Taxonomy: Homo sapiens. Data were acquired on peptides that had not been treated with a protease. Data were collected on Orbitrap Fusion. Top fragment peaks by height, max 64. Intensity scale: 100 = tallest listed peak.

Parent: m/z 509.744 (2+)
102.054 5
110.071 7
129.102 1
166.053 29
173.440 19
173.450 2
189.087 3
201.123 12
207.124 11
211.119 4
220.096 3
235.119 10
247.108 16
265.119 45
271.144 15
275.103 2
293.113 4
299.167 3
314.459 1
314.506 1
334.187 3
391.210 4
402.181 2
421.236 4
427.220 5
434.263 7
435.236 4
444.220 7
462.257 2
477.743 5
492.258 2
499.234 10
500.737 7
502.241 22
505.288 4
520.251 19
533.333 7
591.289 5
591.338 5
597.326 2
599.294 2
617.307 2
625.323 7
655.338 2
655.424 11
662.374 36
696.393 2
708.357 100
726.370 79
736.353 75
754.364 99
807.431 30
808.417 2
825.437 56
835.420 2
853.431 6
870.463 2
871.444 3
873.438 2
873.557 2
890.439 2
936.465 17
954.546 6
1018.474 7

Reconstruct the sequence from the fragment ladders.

At charge 2+, a precursor m/z of 509.744 gives a neutral mass of 1017.473 Da.

y series, read from the C-terminus, starting from water plus a proton (19.018):
y1 166.053: +147.035 = M(+15.99)
y2 265.119: +99.066 = V
y3 402.181: +137.062 = H
y4 499.234: +97.053 = P
y5 655.338: +156.104 = R
y6 726.370: +71.032 = A
MH+ - last y ion: 292.11 = tentatively E + Y, order unknown

b ions in order from the N-terminus, measured from a proton (1.007):
b2 293.113: +292.106 = tentatively E + Y, order unknown
b4 520.251: +227.138 = tentatively A + R, or L/I + N, or Q + V, order unknown
b5 617.307: +97.056 = P
b6 754.364: +137.057 = H
b7 853.431: +99.067 = V
MH+ - H2O - last b ion: 147.04 = M(+15.99)

The steps fix <292.106>ARPHVM[+15.9949], where a mass stands for residues that they leave open.

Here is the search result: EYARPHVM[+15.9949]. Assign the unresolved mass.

- EY: calculated 292.106, observed 292.106
Total: 1017.470 Da calculated, 1017.473 Da from the precursor.

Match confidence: firm, 99%
Assigned peaks: y1 (166.05), y2 (265.12), y3 (402.18), y4 (499.23), y5 (655.34), y6 (726.37), b2 (293.11), b4 (520.25), b5 (617.31), b6 (754.36), b7 (853.43), b7++ (427.22), y2-CH4SO (201.12), y4-CH4SO (435.24), y5-CH4SO (591.34), y6-CH4SO (662.37), b2-H2O (275.10), b4-H2O (502.24), b5-H2O (599.29), b6-H2O (736.35), b7-H2O (835.42), a1 (102.05), a4 (492.26), a7 (825.44), precursor-CH4SO++ (477.74), precursor-H2O++ (500.74), precursor (1018.47), int PH-CO (207.12), int PH (235.12), int PHV (334.19), int YAR (391.21), int ARPH (462.26), imm(H) (110.07)